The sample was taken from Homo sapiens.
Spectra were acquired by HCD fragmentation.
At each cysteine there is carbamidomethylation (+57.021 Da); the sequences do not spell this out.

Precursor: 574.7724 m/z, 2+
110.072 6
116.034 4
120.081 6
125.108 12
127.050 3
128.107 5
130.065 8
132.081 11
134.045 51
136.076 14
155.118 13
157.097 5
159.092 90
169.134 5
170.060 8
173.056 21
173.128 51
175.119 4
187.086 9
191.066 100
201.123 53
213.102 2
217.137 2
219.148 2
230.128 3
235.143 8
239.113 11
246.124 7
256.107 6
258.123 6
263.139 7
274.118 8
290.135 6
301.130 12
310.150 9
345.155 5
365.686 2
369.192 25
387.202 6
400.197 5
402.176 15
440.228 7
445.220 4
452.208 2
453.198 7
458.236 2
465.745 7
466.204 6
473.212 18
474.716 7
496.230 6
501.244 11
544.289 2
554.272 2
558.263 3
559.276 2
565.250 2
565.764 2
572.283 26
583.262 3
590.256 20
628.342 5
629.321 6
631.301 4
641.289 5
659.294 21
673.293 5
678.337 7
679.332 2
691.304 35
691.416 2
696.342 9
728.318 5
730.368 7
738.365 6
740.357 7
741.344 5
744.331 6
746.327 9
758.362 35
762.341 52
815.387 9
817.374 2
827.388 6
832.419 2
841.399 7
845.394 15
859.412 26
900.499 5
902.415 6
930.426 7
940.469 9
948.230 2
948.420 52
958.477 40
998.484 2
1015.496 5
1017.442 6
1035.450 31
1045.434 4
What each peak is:
134.045 → y1 +D
191.066 → y2 +G
290.135 → y3 +V
453.198 → y4 +Y
590.256 → y5 +H
691.304 → y6 +T
762.341 → y7 +A
948.420 → y8 +W
474.716 → y8++
1035.450 → y9 +S
201.123 → b2 +LS
387.202 → b3 +W
458.236 → b4 +A
696.342 → b6 +TH
859.412 → b7 +Y
958.477 → b8 +V
1015.496 → b9 +G
116.034 → y1-H2O
173.056 → y2-H2O
673.293 → y6-H2O
744.331 → y7-H2O
1017.442 → y9-H2O
369.192 → b3-H2O
440.228 → b4-H2O
678.337 → b6-H2O
841.399 → b7-H2O
940.469 → b8-H2O
173.128 → a2
565.764 → precursor-H2O++
157.097 → internal VG
230.128 → internal WA-CO
235.143 → internal YV-CO
239.113 → internal TH
246.124 → internal SW-CO
256.107 → internal SW-H2O
258.123 → internal WA
263.139 → internal YV
274.118 → internal SW
301.130 → internal HY
310.150 → internal ATH
345.155 → internal SWA
400.197 → internal HYV
402.176 → internal THY
473.212 → internal ATHY
496.230 → internal WATH
501.244 → internal THYV
110.072 → imm(H)
136.076 → imm(Y)
159.092 → imm(W)
Candidate sequences:
- LSWATHYVGD (99%)
Elemental formula: C53H73N13O16 | Theoretical neutral mass: 1147.5298 Da | Error: +0.4 ppm | Share of listed intensity explained: 73% | Taxon: Homo sapiens | Neutral mass: 1147.530 Da | Order taken from the database: none